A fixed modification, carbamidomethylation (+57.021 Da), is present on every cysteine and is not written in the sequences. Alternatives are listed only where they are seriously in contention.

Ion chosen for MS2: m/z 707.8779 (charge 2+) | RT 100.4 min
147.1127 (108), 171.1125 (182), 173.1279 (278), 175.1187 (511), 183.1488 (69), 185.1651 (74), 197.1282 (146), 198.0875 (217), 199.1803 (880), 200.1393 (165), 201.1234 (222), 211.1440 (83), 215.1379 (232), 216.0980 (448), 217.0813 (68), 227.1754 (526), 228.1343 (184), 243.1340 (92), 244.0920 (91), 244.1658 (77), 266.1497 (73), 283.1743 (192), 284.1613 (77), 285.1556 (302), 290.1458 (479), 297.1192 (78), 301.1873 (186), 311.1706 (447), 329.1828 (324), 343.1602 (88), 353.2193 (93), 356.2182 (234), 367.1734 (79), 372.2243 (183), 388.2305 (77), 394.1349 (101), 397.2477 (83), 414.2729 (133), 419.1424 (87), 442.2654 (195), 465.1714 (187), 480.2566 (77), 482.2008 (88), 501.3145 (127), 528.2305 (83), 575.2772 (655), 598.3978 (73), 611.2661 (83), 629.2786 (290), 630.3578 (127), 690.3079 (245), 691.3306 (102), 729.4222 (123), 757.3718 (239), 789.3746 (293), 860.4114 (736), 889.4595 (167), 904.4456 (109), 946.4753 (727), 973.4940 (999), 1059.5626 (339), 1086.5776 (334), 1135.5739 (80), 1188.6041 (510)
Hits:
- GASLIIAVDGIDDR, confident, 99%
Chemical formula: C60H103N17O22
Monoisotopic mass: 1413.7464 Da
Error: -3.6 ppm
Cleavages seen: 9 of 13
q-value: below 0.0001
Protein: Alcohol dehydrogenase, zinc-binding (adh, Q1LBH2)
Taxon: Cupriavidus metallidurans
Measured neutral mass: 1413.741 Da
Explained peaks:
y1 +R: 175.1187
y2 +D: 290.1458
y5 +GID: 575.2772
y6 +D: 690.3079
y7 +V: 789.3746
y8 +A: 860.4114
y9 +I: 973.4940
y10 +I: 1086.5776
b3 +GAS: 216.0980
b4 +L: 329.1828
b5 +I: 442.2654
b3-H2O: 198.0875
b4-H2O: 311.1706
a4: 301.1873
a5: 414.2729
internal AVDG: 343.1602
Probable second peptide in the scan: LIEIGCVELVNR/2 at m/z 707.89, with b2 227.1754, b3 356.2182, y3 388.2305, y4 501.3145, y5 630.3578, y6 729.4222, y7 889.4595, y8 946.4753, y9 1059.5626, y10 1188.6041

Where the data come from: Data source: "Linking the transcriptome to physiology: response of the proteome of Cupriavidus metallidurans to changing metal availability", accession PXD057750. Sample organism: Cupriavidus metallidurans CH34. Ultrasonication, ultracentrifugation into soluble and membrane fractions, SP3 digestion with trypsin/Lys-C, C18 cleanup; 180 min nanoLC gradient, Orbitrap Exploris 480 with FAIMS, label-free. Sample conditions: medium: Tris-buffered mineral salt medium with sodium gluconate. Digestion enzyme: trypsin. Acquisition: HCD on Orbitrap Exploris 480.